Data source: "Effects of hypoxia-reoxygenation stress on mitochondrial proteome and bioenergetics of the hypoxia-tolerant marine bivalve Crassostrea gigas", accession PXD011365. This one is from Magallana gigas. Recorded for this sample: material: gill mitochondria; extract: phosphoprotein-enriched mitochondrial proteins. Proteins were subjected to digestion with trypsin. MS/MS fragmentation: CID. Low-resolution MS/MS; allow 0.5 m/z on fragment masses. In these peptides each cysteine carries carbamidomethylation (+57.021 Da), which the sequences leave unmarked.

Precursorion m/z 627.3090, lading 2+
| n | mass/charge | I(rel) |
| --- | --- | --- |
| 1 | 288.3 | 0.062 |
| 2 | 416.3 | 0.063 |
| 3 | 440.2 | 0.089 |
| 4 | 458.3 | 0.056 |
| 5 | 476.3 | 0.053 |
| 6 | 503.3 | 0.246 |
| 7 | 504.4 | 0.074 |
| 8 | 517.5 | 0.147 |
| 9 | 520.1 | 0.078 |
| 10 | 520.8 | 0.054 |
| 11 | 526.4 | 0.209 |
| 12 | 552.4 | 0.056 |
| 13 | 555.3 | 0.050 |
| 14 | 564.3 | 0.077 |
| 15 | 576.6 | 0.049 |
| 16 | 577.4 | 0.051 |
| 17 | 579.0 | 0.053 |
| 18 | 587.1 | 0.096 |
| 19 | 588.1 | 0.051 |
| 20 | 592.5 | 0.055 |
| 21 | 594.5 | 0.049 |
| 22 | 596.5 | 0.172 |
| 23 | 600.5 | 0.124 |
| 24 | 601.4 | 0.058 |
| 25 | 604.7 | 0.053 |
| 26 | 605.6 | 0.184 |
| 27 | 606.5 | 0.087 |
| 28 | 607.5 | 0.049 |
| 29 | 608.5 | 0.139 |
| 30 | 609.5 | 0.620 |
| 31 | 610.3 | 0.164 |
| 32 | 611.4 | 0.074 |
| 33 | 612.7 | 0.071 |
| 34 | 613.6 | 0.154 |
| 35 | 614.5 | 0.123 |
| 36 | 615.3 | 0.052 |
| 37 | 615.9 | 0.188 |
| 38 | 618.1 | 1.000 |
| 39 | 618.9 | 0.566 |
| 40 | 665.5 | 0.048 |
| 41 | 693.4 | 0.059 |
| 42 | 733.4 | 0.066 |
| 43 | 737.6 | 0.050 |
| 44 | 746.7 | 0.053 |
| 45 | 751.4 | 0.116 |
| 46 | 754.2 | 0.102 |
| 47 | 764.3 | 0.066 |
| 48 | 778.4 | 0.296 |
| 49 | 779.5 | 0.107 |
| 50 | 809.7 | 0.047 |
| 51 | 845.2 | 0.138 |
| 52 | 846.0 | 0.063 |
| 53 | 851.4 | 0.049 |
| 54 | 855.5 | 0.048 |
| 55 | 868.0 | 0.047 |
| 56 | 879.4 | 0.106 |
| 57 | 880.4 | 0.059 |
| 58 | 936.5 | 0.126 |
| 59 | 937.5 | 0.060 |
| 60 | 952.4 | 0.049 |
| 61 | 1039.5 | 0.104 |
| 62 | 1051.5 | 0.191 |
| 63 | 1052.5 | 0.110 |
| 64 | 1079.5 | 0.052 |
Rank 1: TTDGTFQSQIR
Conf.: firm, 99%
Mods: none
Precursor mass error: -1.1 ppm
Cleavages seen: 8 of 10
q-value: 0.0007
Order not shown by the fragments: F6-Q7
Explained peaks: 288.3 y2; 416.3 y3; 440.2 y7(2+); 458.3 b5-H2O; 476.3 b5; 503.3 y4; 504.4 y4+i; 526.4 y9(2+); 618.1 precursor-H2O(2+); 733.4 b7-H2O; 751.4 b7; 778.4 y6; 779.5 y6+i; 879.4 y7; 880.4 y7+i; 936.5 y8; 937.5 y8+i; 1051.5 y9; 1052.5 y9+i; 1079.5 b10